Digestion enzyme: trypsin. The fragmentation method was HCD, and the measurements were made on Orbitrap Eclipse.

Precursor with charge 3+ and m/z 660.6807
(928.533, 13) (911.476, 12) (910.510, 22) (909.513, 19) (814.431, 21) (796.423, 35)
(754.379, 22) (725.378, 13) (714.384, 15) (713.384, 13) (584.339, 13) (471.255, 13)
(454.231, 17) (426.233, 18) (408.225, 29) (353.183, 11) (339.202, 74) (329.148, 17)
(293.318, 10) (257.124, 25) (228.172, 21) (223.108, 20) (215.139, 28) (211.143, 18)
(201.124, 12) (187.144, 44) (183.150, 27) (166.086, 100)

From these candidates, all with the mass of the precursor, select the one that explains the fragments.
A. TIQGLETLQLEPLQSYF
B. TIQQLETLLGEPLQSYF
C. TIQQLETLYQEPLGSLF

TIQQLETLLGEPLQSYF, candidate B. Matched b and y ions per candidate: 4 for A, 8 for B and 6 for C.

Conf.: 99%
Fragment assignments: 166.086 y1 | 183.150 int. PL-CO | 187.144 a2 | 211.143 int. PL | 215.139 b2 | 257.124 int. QQ | 329.148 y2 | 339.202 int. PLQ | 426.233 int. PLQS | 454.231 b4-NH3 | 471.255 b4 | 584.339 b5 | 713.384 b6 | 754.379 y6 | 796.423 b7-H2O | 814.431 b7 | 909.513 b8-H2O | 910.510 b8-H2O 13C